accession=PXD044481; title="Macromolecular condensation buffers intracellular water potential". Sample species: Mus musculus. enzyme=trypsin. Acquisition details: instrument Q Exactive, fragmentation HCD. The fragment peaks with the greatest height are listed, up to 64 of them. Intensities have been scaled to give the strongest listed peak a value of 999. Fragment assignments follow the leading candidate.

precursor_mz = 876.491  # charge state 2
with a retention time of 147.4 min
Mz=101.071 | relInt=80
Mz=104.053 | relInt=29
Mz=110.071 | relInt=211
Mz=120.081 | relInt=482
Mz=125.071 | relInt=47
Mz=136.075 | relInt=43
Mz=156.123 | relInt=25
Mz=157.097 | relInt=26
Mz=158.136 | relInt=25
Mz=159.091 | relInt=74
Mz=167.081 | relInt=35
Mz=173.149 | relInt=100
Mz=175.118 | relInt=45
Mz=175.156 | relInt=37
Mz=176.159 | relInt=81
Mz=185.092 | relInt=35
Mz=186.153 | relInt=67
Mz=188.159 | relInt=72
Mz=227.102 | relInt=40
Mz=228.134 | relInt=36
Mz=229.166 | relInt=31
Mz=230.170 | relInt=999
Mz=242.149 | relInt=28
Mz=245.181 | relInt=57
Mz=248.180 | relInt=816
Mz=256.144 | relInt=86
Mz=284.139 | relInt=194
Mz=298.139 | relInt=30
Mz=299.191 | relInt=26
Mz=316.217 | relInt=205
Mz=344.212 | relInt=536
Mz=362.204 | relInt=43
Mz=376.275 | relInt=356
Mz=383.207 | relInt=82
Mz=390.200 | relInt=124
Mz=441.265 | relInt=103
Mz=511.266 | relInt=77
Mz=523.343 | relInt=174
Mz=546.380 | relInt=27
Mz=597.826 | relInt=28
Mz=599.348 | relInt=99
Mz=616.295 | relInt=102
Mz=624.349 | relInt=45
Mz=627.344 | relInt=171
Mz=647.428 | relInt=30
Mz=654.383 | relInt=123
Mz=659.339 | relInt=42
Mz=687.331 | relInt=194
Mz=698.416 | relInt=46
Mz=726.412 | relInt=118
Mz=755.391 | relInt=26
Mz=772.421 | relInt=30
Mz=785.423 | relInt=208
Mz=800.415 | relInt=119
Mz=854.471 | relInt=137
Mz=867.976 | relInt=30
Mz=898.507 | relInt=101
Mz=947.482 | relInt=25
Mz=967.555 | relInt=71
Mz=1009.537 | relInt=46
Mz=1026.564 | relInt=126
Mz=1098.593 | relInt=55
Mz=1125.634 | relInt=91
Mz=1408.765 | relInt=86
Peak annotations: {"376.275": "y1 +K[TMT6plex]", "523.343": "y2 +F", "654.383": "y3 +M", "785.423": "y4 +M", "898.507": "y5 +I", "1026.564": "y6 +Q", "1125.634": "y7 +V", "1408.765": "y9 +PW", "344.212": "b1 +[TMT6plex]-N", "441.265": "b2 +P", "627.344": "b3 +W", "726.412": "b4 +V", "854.471": "b5 +Q", "967.555": "b6 +I", "1098.593": "b7 +M", "1009.537": "y6-NH3", "316.217": "a1", "599.348": "a3", "698.416": "a4", "867.976": "precursor-NH3^2", "228.134": "int VQ", "242.149": "int QI", "256.144": "int PW-CO", "284.139": "int PW", "383.207": "int PWV", "511.266": "int PWVQ", "624.349": "int PWVQI", "755.391": "int PWVQIM", "101.071": "immonium Q", "104.053": "immonium M", "120.081": "immonium F", "159.091": "immonium W", "230.170": "whole tag"}
Proposed peptide: [TMT6plex]-NPWVQIMMFK[TMT6plex] (99%)
PTMs: a TMT 6/10/11-plex tag on the N-terminus and a TMT 6/10/11-plex tag on K10; Bond coverage: 9 of 9; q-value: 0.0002; From protein: Small ribosomal subunit protein mS25 (Mrps25, Q9D125); Species: Mus musculus